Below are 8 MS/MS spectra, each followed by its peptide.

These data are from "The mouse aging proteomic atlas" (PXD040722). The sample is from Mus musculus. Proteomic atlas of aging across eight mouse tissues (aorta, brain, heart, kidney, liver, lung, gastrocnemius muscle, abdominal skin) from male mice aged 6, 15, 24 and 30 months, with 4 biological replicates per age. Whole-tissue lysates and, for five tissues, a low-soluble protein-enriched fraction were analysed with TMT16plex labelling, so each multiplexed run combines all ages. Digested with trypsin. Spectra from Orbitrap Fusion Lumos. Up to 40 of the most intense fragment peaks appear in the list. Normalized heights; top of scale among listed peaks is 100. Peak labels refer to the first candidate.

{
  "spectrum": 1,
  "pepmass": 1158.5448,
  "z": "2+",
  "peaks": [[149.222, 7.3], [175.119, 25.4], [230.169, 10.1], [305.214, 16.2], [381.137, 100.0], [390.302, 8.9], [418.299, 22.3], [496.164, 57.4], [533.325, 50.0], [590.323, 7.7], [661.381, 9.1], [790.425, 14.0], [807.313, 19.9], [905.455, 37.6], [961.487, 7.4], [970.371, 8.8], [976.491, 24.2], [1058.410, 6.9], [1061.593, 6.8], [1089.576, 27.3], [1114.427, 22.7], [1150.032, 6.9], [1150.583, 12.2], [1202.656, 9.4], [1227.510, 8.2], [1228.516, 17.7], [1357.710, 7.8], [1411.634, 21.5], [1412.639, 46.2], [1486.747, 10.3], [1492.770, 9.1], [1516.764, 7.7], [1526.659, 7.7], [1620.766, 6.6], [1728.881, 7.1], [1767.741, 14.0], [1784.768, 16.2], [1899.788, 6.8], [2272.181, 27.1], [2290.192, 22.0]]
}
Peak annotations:
- 175.119: y1 +R
- 381.137: y3 +GC[+45.9877]
- 496.164: y4 +D
- 807.313: y7 +PVD
- 970.371: y8 +Y
- 1114.427: y10 +GS
- 1227.510: y11 +L
- 1411.634: y13 +AL
- 1526.659: y14 +D
- 418.299: b1 +[+304.2071]-L
- 533.325: b2 +D
- 661.381: b3 +Q
- 790.425: b4 +E
- 905.455: b5 +D
- 976.491: b6 +A
- 1089.576: b7 +L
- 1202.656: b8 +L
- 390.302: a1
- 1150.032: p-NH3++
- 305.214: tag ion
Top candidate: [+304.2071]-LDQEDALLGSYPVDDGC[+45.9877]R, 0.90
Neutral mass: 2315.075 Da

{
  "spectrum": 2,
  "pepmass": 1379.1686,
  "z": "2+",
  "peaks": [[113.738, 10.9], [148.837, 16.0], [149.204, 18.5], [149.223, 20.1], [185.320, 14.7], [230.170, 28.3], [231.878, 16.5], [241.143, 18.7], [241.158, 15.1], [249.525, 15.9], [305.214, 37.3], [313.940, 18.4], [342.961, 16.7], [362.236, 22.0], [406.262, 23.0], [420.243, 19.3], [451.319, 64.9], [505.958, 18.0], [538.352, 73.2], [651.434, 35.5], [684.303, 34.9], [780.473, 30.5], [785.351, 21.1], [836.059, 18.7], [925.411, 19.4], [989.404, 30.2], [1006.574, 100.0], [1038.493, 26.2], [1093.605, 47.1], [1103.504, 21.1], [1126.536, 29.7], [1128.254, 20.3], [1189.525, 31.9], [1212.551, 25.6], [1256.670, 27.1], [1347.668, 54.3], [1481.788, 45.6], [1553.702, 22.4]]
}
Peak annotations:
- 451.319: y1 +K[+304.2071]
- 538.352: y2 +S
- 651.434: y3 +L
- 780.473: y4 +E
- 1006.574: y6 +PE
- 1093.605: y7 +S
- 1256.670: y8 +Y
- 1481.788: y10 +PQ
- 406.262: b1 +[+304.2071]-T
- 684.303: b3 +C[+45.9877]E
- 785.351: b4 +T
- 989.404: b6 +GM[+15.9949]
- 1189.525: b8 +LS
- 925.411: b6-CH4SO
- 1038.493: b7-CH4SO
- 1212.551: b9-CH4SO
- 305.214: tag ion
Top candidate: [+304.2071]-TC[+45.9877]ETGM[+15.9949]LSSPQYSPEELSK[+304.2071], 0.90
Neutral mass: 2756.323 Da

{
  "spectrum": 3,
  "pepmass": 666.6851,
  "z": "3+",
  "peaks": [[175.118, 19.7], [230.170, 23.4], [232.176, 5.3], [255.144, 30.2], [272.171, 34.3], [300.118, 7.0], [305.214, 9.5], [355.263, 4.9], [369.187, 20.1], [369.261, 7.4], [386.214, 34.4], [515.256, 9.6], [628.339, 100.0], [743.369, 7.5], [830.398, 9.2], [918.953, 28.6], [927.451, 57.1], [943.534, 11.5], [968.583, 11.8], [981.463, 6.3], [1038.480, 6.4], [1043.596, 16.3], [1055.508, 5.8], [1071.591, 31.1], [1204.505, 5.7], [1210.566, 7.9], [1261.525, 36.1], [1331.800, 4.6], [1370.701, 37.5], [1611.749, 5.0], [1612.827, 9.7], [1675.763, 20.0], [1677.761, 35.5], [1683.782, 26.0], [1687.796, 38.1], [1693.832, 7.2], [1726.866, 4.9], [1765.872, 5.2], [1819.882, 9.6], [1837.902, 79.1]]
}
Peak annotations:
- 175.118: y1 +R
- 272.171: y2 +P
- 386.214: y3 +N
- 515.256: y4 +E
- 628.339: y5 +I
- 743.369: y6 +D
- 830.398: y7 +S
- 927.451: y8 +P
- 1055.508: y9 +Q
- 1204.505: y10 +C[+45.9877]
- 1261.525: y11 +G
- 369.261: b1++ +[+304.2071]-K[+304.2071]
- 943.534: b3 +GC[+45.9877]
- 1071.591: b4 +Q
- 1370.701: b7 +PSD
- 1612.827: b9 +IE
- 1726.866: b10 +N
- 255.144: y2-NH3
- 369.187: y3-NH3
- 1038.480: y9-NH3
- 1043.596: a4
- 300.118: int. PSD
- 305.214: tag ion
Top candidate: [+304.2071]-K[+304.2071]GC[+45.9877]QPSDIENPR, 0.90
Neutral mass: 1997.033 Da

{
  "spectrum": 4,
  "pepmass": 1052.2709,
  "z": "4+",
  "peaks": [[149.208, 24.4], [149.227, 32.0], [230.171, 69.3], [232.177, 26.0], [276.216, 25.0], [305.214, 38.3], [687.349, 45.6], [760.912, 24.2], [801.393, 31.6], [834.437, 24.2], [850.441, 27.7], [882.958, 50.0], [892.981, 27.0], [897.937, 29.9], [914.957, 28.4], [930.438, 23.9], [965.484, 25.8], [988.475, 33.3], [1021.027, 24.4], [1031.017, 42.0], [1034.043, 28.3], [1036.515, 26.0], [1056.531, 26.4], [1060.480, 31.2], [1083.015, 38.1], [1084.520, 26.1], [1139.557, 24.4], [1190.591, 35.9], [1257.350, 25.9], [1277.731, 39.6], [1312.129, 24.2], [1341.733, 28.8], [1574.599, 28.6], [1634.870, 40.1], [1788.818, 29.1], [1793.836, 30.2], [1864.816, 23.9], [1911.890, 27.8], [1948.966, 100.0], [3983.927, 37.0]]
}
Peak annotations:
- 687.349: y3 +C[+45.9877]SK[+304.2071]
- 801.393: y4 +N
- 930.438: y5 +E
- 897.937: y10++
- 1948.966: y12 +PG
- 1083.015: y14++ +SE
- 1139.557: y15++ +L
- 1341.733: b6
- 1277.731: b6-CH4SO
- 1634.870: b9-CH4SO
- 1911.890: b11-NH3
- 1056.531: b13-NH3++
- 305.214: tag ion
Top candidate: [+304.2071]-M[+15.9949]K[+304.2071]VENDENNETLSEPGESSK[+304.2071]EENC[+45.9877]SK[+304.2071], 0.90
Neutral mass: 4205.054 Da

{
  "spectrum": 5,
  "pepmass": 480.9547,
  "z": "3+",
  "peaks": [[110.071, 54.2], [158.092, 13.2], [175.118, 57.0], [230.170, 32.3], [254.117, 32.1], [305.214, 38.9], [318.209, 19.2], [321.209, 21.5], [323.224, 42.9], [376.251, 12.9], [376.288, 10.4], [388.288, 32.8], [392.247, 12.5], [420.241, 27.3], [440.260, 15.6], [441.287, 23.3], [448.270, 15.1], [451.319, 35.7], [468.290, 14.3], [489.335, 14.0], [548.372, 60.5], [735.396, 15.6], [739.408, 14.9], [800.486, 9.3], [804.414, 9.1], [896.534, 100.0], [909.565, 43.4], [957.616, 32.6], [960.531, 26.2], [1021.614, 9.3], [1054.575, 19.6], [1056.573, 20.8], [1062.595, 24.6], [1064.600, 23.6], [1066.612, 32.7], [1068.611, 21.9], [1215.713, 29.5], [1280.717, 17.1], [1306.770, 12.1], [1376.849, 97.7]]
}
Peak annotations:
- 175.118: y1 +R
- 1021.614: y6
- 420.241: b1 +[TMTpro]-D
- 909.565: b3 +GK[TMTpro]
- 158.092: y1-NH3
- 468.290: y4-CH4SO
- 957.616: y6-CH4SO
- 392.247: a1
- 305.214: tag ion
Top candidate: [TMTpro]-DGK[TMTpro]PM[Oxidation]LR, 0.90
Mods: a TMTpro tag on the N-terminus, a TMTpro tag on K3 and oxidation on M5 | Neutral mass: 1439.842 Da

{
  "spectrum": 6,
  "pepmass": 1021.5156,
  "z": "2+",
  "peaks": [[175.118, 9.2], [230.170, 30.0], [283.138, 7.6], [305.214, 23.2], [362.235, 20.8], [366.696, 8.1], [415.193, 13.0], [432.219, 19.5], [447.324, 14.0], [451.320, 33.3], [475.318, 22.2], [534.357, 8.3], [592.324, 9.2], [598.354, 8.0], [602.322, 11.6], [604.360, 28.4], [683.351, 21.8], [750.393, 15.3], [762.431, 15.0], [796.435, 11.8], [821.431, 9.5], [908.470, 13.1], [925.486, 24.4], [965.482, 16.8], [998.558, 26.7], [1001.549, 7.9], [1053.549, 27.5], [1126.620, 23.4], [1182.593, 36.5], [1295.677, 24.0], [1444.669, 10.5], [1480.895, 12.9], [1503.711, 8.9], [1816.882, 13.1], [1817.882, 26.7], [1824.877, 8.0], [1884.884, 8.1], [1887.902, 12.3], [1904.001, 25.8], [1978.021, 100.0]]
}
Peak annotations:
- 451.320: y1 +K[+304.2071]
- 598.354: y2 +M[+15.9949]
- 362.235: b1 +[+304.2071]-G
- 475.318: b2 +I
- 604.360: b3 +E
- 762.431: b5 +GT
- 925.486: b6 +Y
- 1053.549: b7 +Q
- 1182.593: b8 +E
- 1295.677: b9 +L
- 1444.669: b10 +C[+45.9877]
- 534.357: y2-CH4SO
- 683.351: y3-CH4SO
- 796.435: y4-CH4SO
- 1503.711: y10-CH4SO
- 447.324: a2
- 305.214: tag ion
Top candidate: [+304.2071]-GIEGTYQELC[+45.9877]M[+15.9949]K[+304.2071], 0.90
Neutral mass: 2041.017 Da

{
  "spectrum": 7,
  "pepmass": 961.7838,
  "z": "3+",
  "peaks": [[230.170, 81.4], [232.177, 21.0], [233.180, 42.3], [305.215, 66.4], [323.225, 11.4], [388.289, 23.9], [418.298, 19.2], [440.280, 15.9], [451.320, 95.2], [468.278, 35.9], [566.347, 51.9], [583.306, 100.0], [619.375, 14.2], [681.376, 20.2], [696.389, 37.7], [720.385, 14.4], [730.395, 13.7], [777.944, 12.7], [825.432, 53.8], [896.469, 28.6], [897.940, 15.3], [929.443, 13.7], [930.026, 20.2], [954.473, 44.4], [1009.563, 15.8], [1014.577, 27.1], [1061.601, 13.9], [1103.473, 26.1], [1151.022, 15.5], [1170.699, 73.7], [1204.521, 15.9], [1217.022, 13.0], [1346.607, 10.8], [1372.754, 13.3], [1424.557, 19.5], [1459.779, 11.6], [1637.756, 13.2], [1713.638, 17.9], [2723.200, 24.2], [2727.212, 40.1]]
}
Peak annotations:
- 451.320: y1 +K[+304.2071]
- 566.347: y2 +D
- 681.376: y3 +D
- 1170.699: y5 +GK[+304.2071]
- 1372.754: y7 +SD
- 1459.779: y8 +S
- 730.395: y8++
- 1151.022: y15++
- 468.278: b1 +[+304.2071]-Y
- 583.306: b2 +D
- 696.389: b3 +L
- 825.432: b4 +E
- 954.473: b5 +E
- 1103.473: b6 +C[+45.9877]
- 1204.521: b7 +T
- 1424.557: b9 +C[+45.9877]A
- 1713.638: b12 +SSD
- 1217.022: b16++
- 440.280: a1
- 720.385: int. DGK[+304.2071]D
- 305.215: tag ion
Top candidate: [+304.2071]-YDLEEC[+45.9877]TC[+45.9877]ASSDGK[+304.2071]DDK[+304.2071], 0.90
Neutral mass: 2882.330 Da

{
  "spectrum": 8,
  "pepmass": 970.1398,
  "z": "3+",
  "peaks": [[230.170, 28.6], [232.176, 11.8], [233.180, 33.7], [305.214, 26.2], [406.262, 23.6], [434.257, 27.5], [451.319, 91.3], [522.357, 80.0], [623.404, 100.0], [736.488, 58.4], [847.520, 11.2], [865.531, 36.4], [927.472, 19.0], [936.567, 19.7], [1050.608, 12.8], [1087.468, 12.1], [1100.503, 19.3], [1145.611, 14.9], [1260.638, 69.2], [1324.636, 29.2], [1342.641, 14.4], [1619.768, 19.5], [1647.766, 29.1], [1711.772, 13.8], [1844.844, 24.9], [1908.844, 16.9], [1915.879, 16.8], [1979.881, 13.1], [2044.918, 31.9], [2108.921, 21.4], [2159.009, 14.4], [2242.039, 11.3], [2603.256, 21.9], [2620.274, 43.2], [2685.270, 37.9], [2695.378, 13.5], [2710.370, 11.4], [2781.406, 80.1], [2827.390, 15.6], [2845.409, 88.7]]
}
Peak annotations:
- 451.319: y1 +K[TMTpro]
- 522.357: y2 +A
- 623.404: y3 +T
- 736.488: y4 +L
- 865.531: y5 +E
- 936.567: y6 +A
- 1050.608: y7 +N
- 434.257: b1 +[TMTpro]-E
- 1324.636: b8
- 1711.772: b11 +EEE
- 847.520: y5-H2O
- 1145.611: b7-CH4SO
- 1260.638: b8-CH4SO
- 1647.766: b11-CH4SO
- 1908.844: b13-CH4SO
- 1979.881: b14-CH4SO
- 2108.921: b15-CH4SO
- 406.262: a1
- 305.214: tag ion
Top candidate: [TMTpro]-EM[Oxidation]TERLEDEEEM[Oxidation]NAELTAK[TMTpro], 0.99
Mods: a TMTpro tag on the N-terminus, oxidation on M2, oxidation on M12 and a TMTpro tag on K19 | Neutral mass: 2907.398 Da